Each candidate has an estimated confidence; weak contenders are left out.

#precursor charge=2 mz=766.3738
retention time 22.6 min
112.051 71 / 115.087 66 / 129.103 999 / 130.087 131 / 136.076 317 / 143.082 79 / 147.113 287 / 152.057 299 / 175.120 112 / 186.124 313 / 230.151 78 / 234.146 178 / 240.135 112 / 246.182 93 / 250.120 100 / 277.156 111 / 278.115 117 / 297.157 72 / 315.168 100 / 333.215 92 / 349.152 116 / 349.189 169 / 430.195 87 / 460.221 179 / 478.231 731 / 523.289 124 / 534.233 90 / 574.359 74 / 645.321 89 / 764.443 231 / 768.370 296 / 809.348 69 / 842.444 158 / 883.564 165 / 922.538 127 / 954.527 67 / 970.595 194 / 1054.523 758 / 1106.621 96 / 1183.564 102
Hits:
* YGKEPDGYVNYVK	firm
Mods: none | Chemical formula: C71H102N16O22 | Calculated mass: 1530.7355 Da | Intensity explained: 55% | Order not fixed by the main ion series: Y1-K3, P5-D6, G7-V9, N10-Y11
What each peak is: 129.10 = y1-H2O, 130.09 = y1-NH3, 136.08 = Y immonium, 147.11 = y1, 246.18 = y2, 297.16 = internal GKE-H2O, 315.17 = internal GKE, 349.19 = b3, 460.22 = b4-H2O, 478.23 = b4, 523.29 = y4, 842.44 = y7, 1054.52 = y9, 1183.56 = y10

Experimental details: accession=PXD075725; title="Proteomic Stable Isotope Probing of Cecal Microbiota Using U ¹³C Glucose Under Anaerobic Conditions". Conditions of this sample: organism: mouse cecal microbiota; treatment: 100% U-13C glucose labelling; medium: deoxygenated M9 medium with 0.3 g/L sodium thioglycolate; setting: anaerobic incubation. Proteins were cut into peptides with trypsin. The measurements used Orbitrap Fusion Lumos as the mass spectrometer and HCD for fragmentation.